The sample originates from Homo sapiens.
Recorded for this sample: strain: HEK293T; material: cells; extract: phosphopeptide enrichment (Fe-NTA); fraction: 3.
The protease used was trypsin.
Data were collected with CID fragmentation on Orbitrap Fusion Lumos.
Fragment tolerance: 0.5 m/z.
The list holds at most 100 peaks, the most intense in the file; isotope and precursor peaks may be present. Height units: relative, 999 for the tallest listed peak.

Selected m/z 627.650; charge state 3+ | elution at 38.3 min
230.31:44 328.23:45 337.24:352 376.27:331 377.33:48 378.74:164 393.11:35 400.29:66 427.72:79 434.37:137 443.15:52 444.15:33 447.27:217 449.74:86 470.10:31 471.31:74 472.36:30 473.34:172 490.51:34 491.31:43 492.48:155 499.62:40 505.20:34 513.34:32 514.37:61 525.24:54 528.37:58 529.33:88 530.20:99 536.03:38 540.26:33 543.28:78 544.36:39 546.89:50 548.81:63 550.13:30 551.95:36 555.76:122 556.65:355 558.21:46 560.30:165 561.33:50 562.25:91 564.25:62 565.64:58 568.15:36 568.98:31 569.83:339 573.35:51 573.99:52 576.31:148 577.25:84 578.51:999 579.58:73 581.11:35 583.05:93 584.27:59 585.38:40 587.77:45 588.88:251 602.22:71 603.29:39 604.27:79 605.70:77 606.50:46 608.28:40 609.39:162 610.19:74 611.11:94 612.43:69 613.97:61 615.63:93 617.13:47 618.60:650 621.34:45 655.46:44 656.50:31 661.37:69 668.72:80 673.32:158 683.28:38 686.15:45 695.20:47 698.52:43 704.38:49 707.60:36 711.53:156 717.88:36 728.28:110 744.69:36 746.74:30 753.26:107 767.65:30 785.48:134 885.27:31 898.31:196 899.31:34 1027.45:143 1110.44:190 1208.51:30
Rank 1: (+229.16)-NSEPAGLET(+79.97)PEAK(+229.16)
Certainty: 0.99
Close rivals: none found
Modifications: a TMT 6/10/11-plex tag on the N-terminus, phosphorylation on T9 and a TMT 6/10/11-plex tag on K13
Monoisotopic mass: 1879.9334 Da
Explained intensity: 32%
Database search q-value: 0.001
Stretches of unproven order: N1-E3, P4-A5
What each peak is:
y4++	337.24
y1+	376.27
y1+ isotope	377.33
y5-H3PO4++	378.74
y2+	447.27
b7++	449.74
y6++	492.48
y7++	548.81
b9-H3PO4++	555.76
b3+	560.30
b3+ isotope	561.33
y3+	576.31
y10++	661.37
b11-H3PO4++	668.72
y4+	673.32
b5+	728.28
b12++	753.26
b6+	785.48
b7+	898.31
b7+ isotope	899.31
b8+	1027.45
b9-H3PO4+	1110.44
b9+	1208.51